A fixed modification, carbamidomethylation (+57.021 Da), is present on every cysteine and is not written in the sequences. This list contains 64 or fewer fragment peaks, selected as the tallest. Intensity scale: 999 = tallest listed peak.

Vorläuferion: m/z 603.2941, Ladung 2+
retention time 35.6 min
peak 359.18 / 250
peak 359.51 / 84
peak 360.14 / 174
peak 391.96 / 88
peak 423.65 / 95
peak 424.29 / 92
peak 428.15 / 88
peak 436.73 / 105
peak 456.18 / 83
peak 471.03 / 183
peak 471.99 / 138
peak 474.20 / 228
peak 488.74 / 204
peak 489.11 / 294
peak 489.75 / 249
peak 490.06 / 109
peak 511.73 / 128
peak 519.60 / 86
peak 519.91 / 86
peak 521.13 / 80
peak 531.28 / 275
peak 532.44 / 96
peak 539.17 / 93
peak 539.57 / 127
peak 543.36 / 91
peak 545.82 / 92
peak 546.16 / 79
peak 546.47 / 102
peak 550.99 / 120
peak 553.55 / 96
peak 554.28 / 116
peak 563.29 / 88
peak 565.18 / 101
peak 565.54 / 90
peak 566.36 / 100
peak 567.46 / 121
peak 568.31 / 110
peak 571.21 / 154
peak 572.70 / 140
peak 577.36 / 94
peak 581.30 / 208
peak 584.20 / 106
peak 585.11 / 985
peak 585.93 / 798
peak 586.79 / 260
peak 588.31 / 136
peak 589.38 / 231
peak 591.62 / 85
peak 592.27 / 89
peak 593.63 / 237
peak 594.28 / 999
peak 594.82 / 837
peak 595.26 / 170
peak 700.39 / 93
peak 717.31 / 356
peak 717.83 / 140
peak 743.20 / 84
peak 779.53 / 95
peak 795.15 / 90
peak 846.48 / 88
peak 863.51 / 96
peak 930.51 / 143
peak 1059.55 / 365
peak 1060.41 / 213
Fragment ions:
prec-18^2+	594.28
b9	1059.55
y6	717.31
b4	489.11
y4	531.28
b9 13C	1060.41
b4-18	471.03
b8 or y8-17	930.51
y4 13C	532.44
y7	846.48
b5	546.16
Suggested sequence: [-17.0265]-QFTEGERVEK, 99%
Elemental formula: C52H80N14O19; Precursor error: +1.0 ppm; Backbone bonds with an ion: 5 of 9; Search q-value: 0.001; Measured neutral mass: 1204.574 Da; Residues the ladder does not order: Q1-T3, R7-E9

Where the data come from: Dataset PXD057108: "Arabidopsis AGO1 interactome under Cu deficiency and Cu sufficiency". Taxon: Arabidopsis thaliana. The study searches for proteins interacting with ARGONAUTE 1 (AGO1) in Arabidopsis seedlings grown under copper deficiency or copper sufficiency. Twin-Strep-tagged AGO1 complexes from independent transgenic lines were affinity purified and identified by tandem MS, with a TST-GFP line as a control for nonspecific binding. Conditions of this sample: strain: Col-0; material: seedlings; time: 12 days growth; extract: Strep-Tactin affinity purification of TST-AGO1 complexes. Digestion protease: trypsin. The mass spectrometer used was Orbitrap Fusion, with CID as the fragmentation method. Fragment m/z values are accurate only to about 0.5.